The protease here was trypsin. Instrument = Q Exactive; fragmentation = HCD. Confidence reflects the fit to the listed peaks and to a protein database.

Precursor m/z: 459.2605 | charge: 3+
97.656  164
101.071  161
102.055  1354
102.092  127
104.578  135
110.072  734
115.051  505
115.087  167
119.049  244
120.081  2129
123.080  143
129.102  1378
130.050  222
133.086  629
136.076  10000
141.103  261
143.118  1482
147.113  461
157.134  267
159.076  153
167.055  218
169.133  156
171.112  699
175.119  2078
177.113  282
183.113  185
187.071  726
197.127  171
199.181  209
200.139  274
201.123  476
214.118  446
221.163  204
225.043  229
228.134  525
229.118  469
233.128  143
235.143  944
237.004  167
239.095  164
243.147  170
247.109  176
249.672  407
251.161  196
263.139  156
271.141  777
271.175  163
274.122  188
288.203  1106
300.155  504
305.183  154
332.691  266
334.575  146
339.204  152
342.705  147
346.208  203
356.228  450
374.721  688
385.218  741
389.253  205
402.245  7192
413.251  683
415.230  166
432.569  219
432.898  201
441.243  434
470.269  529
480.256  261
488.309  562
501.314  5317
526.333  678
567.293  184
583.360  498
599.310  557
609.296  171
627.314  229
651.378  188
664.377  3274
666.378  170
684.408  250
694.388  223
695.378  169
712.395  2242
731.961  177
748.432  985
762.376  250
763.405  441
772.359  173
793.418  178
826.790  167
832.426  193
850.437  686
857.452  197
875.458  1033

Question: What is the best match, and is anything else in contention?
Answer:
#1 LK(gg)GIGEYVNIR (very strong)

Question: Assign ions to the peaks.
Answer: imm Y = 136.076, y3 = 402.245, y4 = 501.314, y5 = 664.377, b6 = 712.395, y1 = 175.119, internal GI-CO = 143.118, imm E = 102.055, y2 = 288.203, b7 = 875.458, internal YV-CO = 235.143, y3-NH3 = 385.218, internal GE = 187.071, internal GI = 171.112, y7 = 850.437, b3 = 413.251, b4 = 526.333, internal K(gg)GIG = 470.269, internal NI = 228.134, internal IGE = 300.155, b5 = 583.360, b2 = 356.228, internal VN = 214.118, internal NI-CO = 200.139, y5^2 = 332.691, a6 = 684.408, b6-H2O = 694.388, b7-H2O = 857.452, y4^2 = 251.161, y7-H2O = 832.426, y6 = 793.418, b6-NH3 = 695.378, y2-NH3 = 271.175, internal YV = 263.139, internal GE-CO = 159.076, b2-NH3 = 339.204

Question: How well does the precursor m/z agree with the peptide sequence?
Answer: Error in ppm: -1.7 (calculated m/z 459.2613).

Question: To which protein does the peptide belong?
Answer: Pre-mRNA-splicing factor ATP-dependent RNA helicase PRP16 (Dhx38, Q80X98), residues 1085 to 1095 (other genes whose proteins hold it: 1).

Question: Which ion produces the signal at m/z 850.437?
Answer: The annotation at m/z 850.437 is y7, which stands for the last 7 residues (GEYVNIR), charge 1+.